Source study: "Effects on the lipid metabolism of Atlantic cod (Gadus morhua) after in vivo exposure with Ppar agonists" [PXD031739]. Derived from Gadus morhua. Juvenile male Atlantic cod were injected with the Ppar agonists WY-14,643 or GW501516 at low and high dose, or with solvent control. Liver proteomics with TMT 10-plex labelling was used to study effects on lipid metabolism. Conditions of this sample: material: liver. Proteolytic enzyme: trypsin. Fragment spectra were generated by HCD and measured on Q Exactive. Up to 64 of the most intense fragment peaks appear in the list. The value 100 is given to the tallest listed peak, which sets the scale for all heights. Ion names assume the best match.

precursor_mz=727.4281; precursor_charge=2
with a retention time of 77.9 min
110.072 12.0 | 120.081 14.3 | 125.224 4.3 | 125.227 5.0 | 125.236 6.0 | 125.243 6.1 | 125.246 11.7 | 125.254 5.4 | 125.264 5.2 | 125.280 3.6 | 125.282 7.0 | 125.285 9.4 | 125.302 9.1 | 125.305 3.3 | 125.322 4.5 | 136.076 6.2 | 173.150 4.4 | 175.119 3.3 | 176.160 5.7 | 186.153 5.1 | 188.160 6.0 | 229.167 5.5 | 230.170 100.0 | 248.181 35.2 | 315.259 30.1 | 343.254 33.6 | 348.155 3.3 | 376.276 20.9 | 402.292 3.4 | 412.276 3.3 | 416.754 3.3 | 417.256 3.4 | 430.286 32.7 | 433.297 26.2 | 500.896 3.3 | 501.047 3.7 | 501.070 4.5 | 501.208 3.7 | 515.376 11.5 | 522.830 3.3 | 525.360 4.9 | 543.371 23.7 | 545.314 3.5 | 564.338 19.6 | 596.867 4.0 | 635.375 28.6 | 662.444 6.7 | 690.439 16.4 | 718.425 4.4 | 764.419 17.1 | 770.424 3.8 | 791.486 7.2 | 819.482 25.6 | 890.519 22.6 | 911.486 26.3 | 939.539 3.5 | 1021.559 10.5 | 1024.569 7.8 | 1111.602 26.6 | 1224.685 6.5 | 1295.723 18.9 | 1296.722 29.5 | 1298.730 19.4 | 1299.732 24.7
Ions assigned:
cleaved tag	230.170
b1+	343.254
b2+	430.286
a1+	315.259
y4+	635.375
y8+	1111.602
y6+	911.486
y2+	433.297
b5+	819.482
b3+	543.371
b6+	890.519
y1+	376.276
y3+	564.338
y5+	764.419
b4+	690.439
immonium F	120.081
a3+	515.376
b7+	1021.559
y7+	1024.569
a5+	791.486
a4+	662.444
b3-H2O+	525.360
precursor-H2O++	718.425
a2+	402.292
b2-H2O+	412.276
internal FEA	348.155
Best match: [TMT6plex]-ISLFEAMGK[TMT6plex]
Probability correct: 99%
Other possibilities: none in contention
Elemental formula: C61[13C]8H114N12[15N]2O17S | Monoisotopic mass: 1452.8416 Da | Intensity explained: 63% | Backbone bonds with an ion: 8 of 8 | Measured neutral mass: 1452.842 Da